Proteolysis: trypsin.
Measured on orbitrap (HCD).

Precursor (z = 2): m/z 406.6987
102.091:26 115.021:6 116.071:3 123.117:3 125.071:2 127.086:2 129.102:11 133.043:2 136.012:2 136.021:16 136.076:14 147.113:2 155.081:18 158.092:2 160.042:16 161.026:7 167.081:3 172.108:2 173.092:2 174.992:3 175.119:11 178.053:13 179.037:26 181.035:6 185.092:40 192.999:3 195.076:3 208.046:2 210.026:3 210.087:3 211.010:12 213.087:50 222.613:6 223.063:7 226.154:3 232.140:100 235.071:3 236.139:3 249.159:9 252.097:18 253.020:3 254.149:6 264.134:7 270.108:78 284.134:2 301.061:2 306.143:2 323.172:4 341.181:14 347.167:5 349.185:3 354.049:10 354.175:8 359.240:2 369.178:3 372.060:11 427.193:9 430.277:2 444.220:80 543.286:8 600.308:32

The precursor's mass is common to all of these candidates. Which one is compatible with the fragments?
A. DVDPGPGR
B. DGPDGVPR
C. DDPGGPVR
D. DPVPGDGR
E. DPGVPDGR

DPGVPDGR, choice E. Matches (b and y ions) = 3 for A, 4 for B, 2 for C, 6 for D and 11 for E.

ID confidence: 99%
Fragment annotation: {"y1": 175.119, "y2": 232.140, "y3": 347.167, "y4": 444.220, "y4++": 222.613, "y5": 543.286, "y6": 600.308, "y7++": 349.185, "b2": 213.087, "b3": 270.108, "b4": 369.178, "y1-NH3": 158.092, "y4-NH3": 427.193, "b2-H2O": 195.076, "b3-H2O": 252.097, "a2": 185.092, "a4": 341.181, "internal-PG-CO": 127.086, "internal-PG": 155.081, "internal-PGV": 254.149}